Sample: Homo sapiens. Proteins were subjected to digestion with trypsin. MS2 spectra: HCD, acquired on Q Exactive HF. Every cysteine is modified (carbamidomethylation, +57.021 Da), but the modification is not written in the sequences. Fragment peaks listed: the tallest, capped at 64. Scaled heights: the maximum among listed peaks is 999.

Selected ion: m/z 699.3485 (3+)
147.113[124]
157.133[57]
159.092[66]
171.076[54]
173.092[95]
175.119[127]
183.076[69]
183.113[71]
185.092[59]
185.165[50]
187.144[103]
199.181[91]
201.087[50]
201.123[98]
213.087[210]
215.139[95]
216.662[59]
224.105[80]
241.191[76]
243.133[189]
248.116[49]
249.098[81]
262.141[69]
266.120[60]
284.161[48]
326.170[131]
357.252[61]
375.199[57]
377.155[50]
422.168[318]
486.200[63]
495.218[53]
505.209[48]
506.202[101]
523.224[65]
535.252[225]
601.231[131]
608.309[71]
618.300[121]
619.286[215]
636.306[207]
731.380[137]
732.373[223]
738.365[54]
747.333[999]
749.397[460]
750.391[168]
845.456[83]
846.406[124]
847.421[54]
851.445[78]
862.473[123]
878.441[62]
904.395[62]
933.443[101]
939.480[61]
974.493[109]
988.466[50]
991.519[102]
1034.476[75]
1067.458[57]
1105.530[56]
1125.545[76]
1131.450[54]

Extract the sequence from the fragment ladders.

The neutral mass is 2095.024 Da for the 3+ precursor at m/z 699.3485.

In the y series, reading runs from the C-terminus and begins at water plus a proton (19.018):
y1 147.113: +128.095 = K
y2 262.141: +115.028 = D
y3 422.168: +160.027 = C(+57.02)
y4 535.252: +113.084 = L/I
y6 747.333: +212.081 = a gap consistent with D + P
y7 846.406: +99.073 = V
y8 933.443: +87.037 = S
y9 1034.476: +101.033 = T
y10 1105.530: +71.054 = A
Last y ion to MH+: 990.50 = unidentified residues

From a start of one proton (1.007), the b ions read from the N-terminal end:
b2 266.120: +265.113 = a gap consistent with H + Q
b4 523.224: +257.104 = a gap consistent with A + W, or E + Q
b5 636.306: +113.082 = L/I
b6 749.397: +113.091 = L/I
b7 862.473: +113.076 = L/I
b8 991.519: +129.046 = E

Putting the steps together: (265.113 Da)(257.104 Da)LLLEATSV(212.081 Da)LCDK. This is not a full sequence. L stands for leucine or isoleucine, which have the same mass.

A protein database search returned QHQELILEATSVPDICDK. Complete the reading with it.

QH accounts for the 265.113 gap (calc. 265.117).
QE accounts for the 257.104 gap (calc. 257.101).
PD accounts for the 212.081 gap (calc. 212.080).
The peptide's calculated mass is 2095.026 Da.

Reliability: secure
Fragment annotation:
147.11	y1
262.14	y2
422.17	y3
535.25	y4
747.33	y6
846.41	y7
933.44	y8
1034.48	y9
1105.53	y10
266.12	b2
523.22	b4
636.31	b5
749.40	b6
375.20	b6++
862.47	b7
991.52	b8
248.12	b2-H2O
249.10	b2-NH3
377.16	b3-NH3
505.21	b4-H2O
506.20	b4-NH3
618.30	b5-H2O
619.29	b5-NH3
731.38	b6-H2O
732.37	b6-NH3
845.46	b7-NH3
974.49	b8-NH3
173.09	int. AT
183.08	int. EA-H2O
185.09	int. PD-CO
201.09	int. EA
213.09	int. PD
215.14	int. EL-CO
243.13	int. EL
284.16	int. SVP
326.17	int. PDI
486.20	int. PDIC
601.23	int. PDICD